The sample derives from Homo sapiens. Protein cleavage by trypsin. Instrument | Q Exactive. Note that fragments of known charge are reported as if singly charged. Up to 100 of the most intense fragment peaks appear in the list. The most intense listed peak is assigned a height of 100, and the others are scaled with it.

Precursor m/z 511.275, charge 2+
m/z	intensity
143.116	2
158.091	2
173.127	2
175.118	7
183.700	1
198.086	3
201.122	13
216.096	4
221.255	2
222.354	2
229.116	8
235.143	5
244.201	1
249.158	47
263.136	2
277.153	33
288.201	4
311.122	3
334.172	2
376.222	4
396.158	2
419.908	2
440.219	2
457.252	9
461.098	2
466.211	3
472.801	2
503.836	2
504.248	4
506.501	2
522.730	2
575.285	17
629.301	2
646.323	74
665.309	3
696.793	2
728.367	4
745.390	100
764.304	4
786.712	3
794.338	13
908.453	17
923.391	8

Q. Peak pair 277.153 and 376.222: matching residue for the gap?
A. The residue mass of valine (V) is 99.068, which matches the gap of 99.069.

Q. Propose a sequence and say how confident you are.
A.
  IYVAANSGAR (99%)

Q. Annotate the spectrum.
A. 175.118 [y1 +R]; 504.248 [y5]; 575.285 [y6 +A]; 646.323 [y7 +A]; 745.390 [y8 +V]; 908.453 [y9 +Y]; 277.153 [b2 +IY]; 376.222 [b3 +V]; 158.091 [y1-NH3]; 629.301 [y7-NH3]; 728.367 [y8-NH3]; 249.158 [a2]; 198.086 [internal SGA-H2O]; 216.096 [internal SGA]; 235.143 [internal YV-CO]; 263.136 [internal YV]; 334.172 [internal YVA]

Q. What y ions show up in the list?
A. y1, y5, y6, y7, y8 and y9.

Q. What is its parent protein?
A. Acetyl-CoA carboxylase 2 (ACACB, O00763), residues 1825 to 1834.